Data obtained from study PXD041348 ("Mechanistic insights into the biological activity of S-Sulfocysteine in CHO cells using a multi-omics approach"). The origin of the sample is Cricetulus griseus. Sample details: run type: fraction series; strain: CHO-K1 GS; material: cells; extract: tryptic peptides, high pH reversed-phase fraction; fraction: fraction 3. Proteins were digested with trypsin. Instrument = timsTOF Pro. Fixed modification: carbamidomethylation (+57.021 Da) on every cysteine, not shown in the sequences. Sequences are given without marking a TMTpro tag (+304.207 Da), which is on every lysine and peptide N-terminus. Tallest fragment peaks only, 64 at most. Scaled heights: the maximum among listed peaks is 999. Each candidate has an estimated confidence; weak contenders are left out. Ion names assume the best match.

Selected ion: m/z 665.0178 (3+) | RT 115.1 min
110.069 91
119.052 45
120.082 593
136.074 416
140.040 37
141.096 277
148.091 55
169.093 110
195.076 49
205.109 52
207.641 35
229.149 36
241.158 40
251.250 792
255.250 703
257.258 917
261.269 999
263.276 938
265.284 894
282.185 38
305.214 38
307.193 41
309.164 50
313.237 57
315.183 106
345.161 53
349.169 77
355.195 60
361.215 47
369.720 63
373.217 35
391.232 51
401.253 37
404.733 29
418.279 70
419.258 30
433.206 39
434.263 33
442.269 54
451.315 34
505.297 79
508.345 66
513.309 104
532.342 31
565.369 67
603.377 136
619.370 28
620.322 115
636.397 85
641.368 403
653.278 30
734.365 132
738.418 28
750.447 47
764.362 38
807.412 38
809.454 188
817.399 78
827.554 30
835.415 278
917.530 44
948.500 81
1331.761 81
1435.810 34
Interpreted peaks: immonium F (120.08); tag ion (305.21); b1 (434.26); y1 (451.32); b2 (505.30); y2 (508.35); y3-NH3 (619.37); b3 (620.32); y3 (636.40); b4 (734.37); b5-H2O (817.40); b5 (835.42); b6 (948.50)
Peptide: EADNTIMFMQGK
Probability: 99%
Other candidates: none in contention
Modifications: only the fixed ones
Theoretical neutral mass: 1992.0306 Da
Matched intensity: 16%
Precursor neutral mass: 1992.032 Da
Order taken from the database: M7-M9